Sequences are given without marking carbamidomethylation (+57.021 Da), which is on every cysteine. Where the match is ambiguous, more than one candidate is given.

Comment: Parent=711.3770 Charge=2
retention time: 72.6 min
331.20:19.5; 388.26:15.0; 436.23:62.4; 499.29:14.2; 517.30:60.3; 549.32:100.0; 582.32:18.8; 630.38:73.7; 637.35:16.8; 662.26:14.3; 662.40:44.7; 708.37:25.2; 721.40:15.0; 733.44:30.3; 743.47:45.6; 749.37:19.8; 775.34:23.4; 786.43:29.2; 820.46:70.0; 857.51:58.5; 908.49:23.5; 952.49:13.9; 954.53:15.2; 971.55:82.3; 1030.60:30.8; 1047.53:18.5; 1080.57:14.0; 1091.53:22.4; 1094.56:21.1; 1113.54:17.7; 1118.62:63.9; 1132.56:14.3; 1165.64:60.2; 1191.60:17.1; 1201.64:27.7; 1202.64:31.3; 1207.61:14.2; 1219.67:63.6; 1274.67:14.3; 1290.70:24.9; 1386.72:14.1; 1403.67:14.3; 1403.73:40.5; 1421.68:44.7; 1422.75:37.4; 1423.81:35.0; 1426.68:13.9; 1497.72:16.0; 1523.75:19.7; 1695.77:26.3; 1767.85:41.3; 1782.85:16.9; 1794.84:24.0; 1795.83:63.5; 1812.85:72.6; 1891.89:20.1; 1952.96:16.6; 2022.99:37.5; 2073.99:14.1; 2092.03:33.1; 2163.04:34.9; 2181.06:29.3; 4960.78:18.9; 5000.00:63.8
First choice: MATFNNLLEQIK, near certain, 99%
Monoisotopic mass: 1420.7384 Da
Cleavages seen: 9 of 11
Neutral mass: 1420.739 Da
Peak identities: 388.26 is y3 | 499.29 is y4-H2O | 517.30 is y4 | 630.38 is y5 | 637.35 is y11-NH3(2+) | 662.26 is b6-NH3 | 743.47 is y6 | 775.34 is b7-NH3 | 857.51 is y7 | 954.53 is y8-NH3 | 971.55 is y8 | 1118.62 is y9 | 1202.64 is y10-NH3 | 1219.67 is y10 | 1290.70 is y11

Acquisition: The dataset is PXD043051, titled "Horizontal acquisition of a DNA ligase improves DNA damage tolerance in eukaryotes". Taxonomy: Adineta vaga. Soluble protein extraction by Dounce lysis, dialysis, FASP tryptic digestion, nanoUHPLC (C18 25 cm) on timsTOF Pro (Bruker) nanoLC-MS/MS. The digesting enzyme was trypsin. Mass spectrometer used: timsTOF Pro.